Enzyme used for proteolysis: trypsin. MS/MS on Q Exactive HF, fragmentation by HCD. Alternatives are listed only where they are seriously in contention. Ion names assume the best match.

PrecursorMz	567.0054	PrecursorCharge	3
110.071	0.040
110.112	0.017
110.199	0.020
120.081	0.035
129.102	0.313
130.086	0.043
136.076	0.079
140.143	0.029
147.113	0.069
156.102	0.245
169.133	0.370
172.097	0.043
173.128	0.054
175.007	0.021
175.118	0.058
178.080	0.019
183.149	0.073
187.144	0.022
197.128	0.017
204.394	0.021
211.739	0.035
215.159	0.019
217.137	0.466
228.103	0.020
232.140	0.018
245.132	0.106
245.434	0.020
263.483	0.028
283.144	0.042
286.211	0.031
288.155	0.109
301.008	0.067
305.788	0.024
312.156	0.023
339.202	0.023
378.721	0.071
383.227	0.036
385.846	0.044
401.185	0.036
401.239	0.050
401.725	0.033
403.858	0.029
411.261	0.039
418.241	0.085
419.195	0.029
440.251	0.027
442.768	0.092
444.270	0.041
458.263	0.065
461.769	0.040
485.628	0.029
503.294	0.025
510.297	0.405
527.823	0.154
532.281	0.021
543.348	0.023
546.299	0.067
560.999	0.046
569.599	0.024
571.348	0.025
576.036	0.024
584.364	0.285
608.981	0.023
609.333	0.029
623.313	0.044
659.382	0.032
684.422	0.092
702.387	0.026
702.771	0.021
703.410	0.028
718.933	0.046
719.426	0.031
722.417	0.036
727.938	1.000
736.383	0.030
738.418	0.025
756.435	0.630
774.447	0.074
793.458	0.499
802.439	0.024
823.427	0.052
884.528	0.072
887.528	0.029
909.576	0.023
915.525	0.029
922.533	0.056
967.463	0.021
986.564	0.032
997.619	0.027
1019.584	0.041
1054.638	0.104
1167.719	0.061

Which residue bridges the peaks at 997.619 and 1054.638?
A gap of 57.019 fits glycine (G), residue mass 57.021.

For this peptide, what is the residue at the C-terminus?
Arginine, R.

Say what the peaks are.
175.118 = y1+; 418.241 = y4+; 546.299 = y5+; 659.382 = y6+; 756.435 = y7+; 378.721 = y7++; 884.528 = y8+; 442.768 = y8++; 997.619 = y9+; 1054.638 = y10+; 527.823 = y10++; 1167.719 = y11+; 584.364 = y11++; 684.422 = y12++; 727.938 = y13++; 485.628 = y13+++; 793.458 = y14++; 245.132 = b2+; 532.281 = b4+; 702.387 = b6+; 719.426 = b13++; 738.418 = y7-H2O+; 718.933 = y13-H2O++; 217.137 = a2+; 560.999 = parent-H2O+++; 288.155 = internal SK(+72.02); 339.202 = internal PIQ; 383.227 = internal SK(+72.02)L-H2O; 401.185 = internal MSK(+72.02)-H2O; 401.239 = internal SK(+72.02)L; 419.195 = internal MSK(+72.02); 458.263 = internal SK(+72.02)LG

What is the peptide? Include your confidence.
IMSK(+72.02)LGLKPIQGVSR (probable)